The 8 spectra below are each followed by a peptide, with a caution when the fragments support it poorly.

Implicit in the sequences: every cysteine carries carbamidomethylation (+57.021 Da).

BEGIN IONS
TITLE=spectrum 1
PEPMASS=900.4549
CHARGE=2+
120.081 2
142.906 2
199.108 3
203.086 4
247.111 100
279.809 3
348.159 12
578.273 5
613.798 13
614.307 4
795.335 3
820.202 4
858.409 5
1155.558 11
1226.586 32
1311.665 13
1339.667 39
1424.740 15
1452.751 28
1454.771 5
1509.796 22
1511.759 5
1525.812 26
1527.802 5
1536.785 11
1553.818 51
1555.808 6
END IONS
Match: MAEAALDRPAEALLTPM
Posterior probability: 0.90
Alternative assignments: none found
Chemical formula: C77H130N20O25S2
Species: Trichoplusia ni
Ion assignments:
247.111,y2 +PM
348.159,y3 +T
203.086,b2 +MA
858.409,b8
1155.558,b11 +PAE
578.273,b11^2+
1226.586,b12 +A
613.798,b12^2+
1339.667,b13 +L
1452.751,b14 +L
1553.818,b15 +T
1536.785,b15-NH3
1311.665,a13
1525.812,a15
199.108,int(TP)

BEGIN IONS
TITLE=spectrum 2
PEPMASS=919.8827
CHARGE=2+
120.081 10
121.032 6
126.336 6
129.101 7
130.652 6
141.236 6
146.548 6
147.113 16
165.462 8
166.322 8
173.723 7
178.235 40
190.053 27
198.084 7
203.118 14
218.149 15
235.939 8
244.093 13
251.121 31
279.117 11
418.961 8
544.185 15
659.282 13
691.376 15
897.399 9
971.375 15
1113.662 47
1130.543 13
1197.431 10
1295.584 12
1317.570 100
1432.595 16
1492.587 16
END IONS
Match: FMQDPMEVYVDDEAK + a sodium ion in place of a proton (+21.982 Da) (site open)
Posterior probability: 0.40
Alternative assignments: another sequence or form 0.60
Ion assignments:
147.113,y1 +K
218.149,y2 +A
1295.584,y11
1432.595,y12 +D[Cation:Na]
279.117,b2 +FM
544.185,b4 +QD[Cation:Na]
1492.587,b12
129.101,y1-H2O
251.121,a2
120.081,imm F

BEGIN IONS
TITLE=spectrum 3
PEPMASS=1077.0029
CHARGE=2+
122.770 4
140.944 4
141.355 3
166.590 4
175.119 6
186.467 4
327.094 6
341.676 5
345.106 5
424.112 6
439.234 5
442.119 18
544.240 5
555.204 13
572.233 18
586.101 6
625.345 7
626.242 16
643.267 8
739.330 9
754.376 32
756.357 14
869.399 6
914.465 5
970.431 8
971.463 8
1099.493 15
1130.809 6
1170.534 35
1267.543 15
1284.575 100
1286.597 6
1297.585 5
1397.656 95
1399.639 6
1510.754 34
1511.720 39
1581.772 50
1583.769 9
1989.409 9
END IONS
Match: N[Deamidated]GGDNIALINAETDESVTYR
Posterior probability: 0.75
Alternative assignments: another sequence or form 0.25
Ion assignments:
175.119,y1 +R
439.234,y3 +TY
754.376,y6 +ESV
869.399,y7 +D
1099.493,y9 +ET
1170.534,y10 +A
1284.575,y11 +N
1397.656,y12 +I
1510.754,y13 +L
1581.772,y14 +A
345.106,b4
572.233,b6 +NI
643.267,b7 +A
756.357,b8 +L
1399.639,b14
1267.543,y11-NH3
327.094,b4-H2O
442.119,b5-NH3
555.204,b6-NH3
626.242,b7-NH3
739.330,b8-NH3
544.240,a6

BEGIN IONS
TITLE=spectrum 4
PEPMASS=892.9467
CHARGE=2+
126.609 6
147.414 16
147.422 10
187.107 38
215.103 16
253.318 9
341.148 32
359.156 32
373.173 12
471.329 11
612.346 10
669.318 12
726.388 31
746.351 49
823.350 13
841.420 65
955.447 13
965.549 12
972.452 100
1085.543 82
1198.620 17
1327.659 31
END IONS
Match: DVSGVELLMN[Deamidated]NHQSLK
Posterior probability: 0.90
Alternative assignments: DVSGVELLMNN[Deamidated]HQSLK 0.10
Too few site-determining ions to place the modification firmly.
Chemical formula: C75H125N21O27S
Ion assignments, taking the likeliest candidate:
612.346,y5
726.388,y6 +N
841.420,y7 +N[Deamidated]
972.452,y8 +M
1085.543,y9 +L
1198.620,y10 +L
1327.659,y11 +E
215.103,b2 +DV
359.156,b4 +SG
341.148,b4-H2O
187.107,a2
373.173,int(SGVE)

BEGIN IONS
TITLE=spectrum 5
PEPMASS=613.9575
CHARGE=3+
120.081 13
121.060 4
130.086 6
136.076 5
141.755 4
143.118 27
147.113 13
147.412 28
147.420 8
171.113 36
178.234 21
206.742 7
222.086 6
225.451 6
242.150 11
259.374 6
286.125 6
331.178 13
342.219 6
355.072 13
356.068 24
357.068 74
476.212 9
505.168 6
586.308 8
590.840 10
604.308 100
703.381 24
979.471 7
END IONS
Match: VAAATGNEM[Oxidation]FEVPTGW[Oxidation]K
Posterior probability: 0.35
Alternative assignments: another sequence or form 0.65
Ion assignments:
147.113,y1 +K
604.308,y5
703.381,y6 +V
171.113,b2 +VA
242.150,b3 +A
130.086,y1-NH3
331.178,y2-H2O
586.308,y5-H2O
143.118,a2
120.081,imm F

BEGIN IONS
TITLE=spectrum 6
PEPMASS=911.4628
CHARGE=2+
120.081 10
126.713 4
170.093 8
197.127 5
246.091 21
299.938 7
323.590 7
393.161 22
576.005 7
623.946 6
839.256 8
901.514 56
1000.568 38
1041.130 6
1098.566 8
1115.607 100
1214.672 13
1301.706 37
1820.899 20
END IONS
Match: NMFQSVN[Deamidated]VGSLEQVIR
Posterior probability: 0.90
Alternative assignments: none found
Chemical formula: C78H128N22O26S
Ion assignments:
901.514,y8
1000.568,y9 +V
1115.607,y10 +N[Deamidated]
1214.672,y11 +V
1301.706,y12 +S
246.091,b2 +NM
393.161,b3 +F
1098.566,y10-NH3
120.081,imm F

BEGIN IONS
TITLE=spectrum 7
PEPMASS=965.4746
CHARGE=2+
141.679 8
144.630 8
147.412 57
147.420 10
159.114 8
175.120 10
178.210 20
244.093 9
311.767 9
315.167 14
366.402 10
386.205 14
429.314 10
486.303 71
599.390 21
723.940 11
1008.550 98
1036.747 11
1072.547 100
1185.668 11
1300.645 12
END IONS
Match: SVQAN[Deamidated]GADLPM[Oxidation]NDIPTLR as its M+1 isotope
Posterior probability: 0.90
Alternative assignments: none found
Chemical formula: C80H133N23O30S
Species: Trichoplusia ni
Ion assignments:
175.120,y1 +R
486.303,y4 +PTL
599.390,y5 +I
1072.547,y9
315.167,b3 +SVQ
386.205,b4 +A
1008.550,y9-CH4SO
159.114,a2
244.093,int(AN[Deamidated]G)

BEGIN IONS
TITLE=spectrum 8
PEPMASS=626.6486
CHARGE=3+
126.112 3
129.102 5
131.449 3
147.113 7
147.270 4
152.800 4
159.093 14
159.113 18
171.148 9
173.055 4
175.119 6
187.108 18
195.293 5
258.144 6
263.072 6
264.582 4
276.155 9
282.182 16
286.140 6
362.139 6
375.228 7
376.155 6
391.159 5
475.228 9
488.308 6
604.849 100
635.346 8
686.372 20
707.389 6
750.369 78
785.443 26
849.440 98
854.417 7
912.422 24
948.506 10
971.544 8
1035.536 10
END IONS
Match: VSLWNN[Deamidated]GASVVDM[Oxidation]LVEK
Posterior probability: 0.75
Alternative assignments: VSLWN[Deamidated]NGASVVDM[Oxidation]LVEK 0.15
Species: Trichoplusia ni
Ion assignments, taking the likeliest candidate:
147.113,y1 +K
276.155,y2 +E
375.228,y3 +V
488.308,y4 +L
635.346,y5 +M[Oxidation]
750.369,y6 +D
849.440,y7 +V
948.506,y8 +V
1035.536,y9 +S
187.108,b2 +VS
129.102,y1-H2O
258.144,y2-H2O
686.372,y6-CH4SO
785.443,y7-CH4SO
971.544,y9-CH4SO
282.182,b3-H2O
912.422,b9-H2O
159.113,a2
173.055,int(N[Deamidated]G)
263.072,int(DM[Oxidation])
362.139,int(VDM[Oxidation])
376.155,int(DM[Oxidation]L)
159.093,imm W

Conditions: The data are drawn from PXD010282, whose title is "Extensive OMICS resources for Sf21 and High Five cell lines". Species in the dataset: Spodoptera frugiperda and Trichoplusia ni. The digesting enzyme was trypsin. The peak lists were processed by MaxQuant, which moves fragments of known charge to their 1+ m/z.